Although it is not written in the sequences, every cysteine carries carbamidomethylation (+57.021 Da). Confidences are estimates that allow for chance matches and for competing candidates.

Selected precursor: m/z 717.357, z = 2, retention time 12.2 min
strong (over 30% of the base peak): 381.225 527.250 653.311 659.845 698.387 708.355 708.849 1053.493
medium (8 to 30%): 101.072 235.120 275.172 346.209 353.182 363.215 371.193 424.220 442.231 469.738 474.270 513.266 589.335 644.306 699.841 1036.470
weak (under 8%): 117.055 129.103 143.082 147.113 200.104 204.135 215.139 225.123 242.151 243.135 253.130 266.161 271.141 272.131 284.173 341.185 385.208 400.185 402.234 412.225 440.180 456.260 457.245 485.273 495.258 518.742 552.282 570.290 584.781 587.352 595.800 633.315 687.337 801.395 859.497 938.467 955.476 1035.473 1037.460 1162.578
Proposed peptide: DREIMRHDPHK
Est. probability: 0.99
Explained intensity: 58%
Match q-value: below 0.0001
Protein's organism: Mus musculus
Annotation:
147.11,y1
284.17,y2
381.23,y3
633.32,y5
1162.58,y9
659.85,y10++
272.13,b2
801.40,b6
938.47,b7
469.74,b7++
1053.49,b8
527.25,b8++
644.31,b10++
129.10,y1-H2O
266.16,y2-H2O
363.22,y3-H2O
1035.47,b8-H2O
1036.47,b8-NH3
518.74,b8-NH3++
708.36,precursor-H2O++
708.85,precursor-NH3++
215.14,EI-CO internal
225.12,EI-H2O internal
235.12,PH internal
243.14,EI internal

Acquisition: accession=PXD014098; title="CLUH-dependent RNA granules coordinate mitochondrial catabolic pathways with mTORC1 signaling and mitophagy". The sample was obtained from Mus musculus. Conditions of this sample: material: primary hepatocytes; genotype: liver-specific Cluh knockout. Digestion: trypsin. Instrument: Q Exactive, HCD.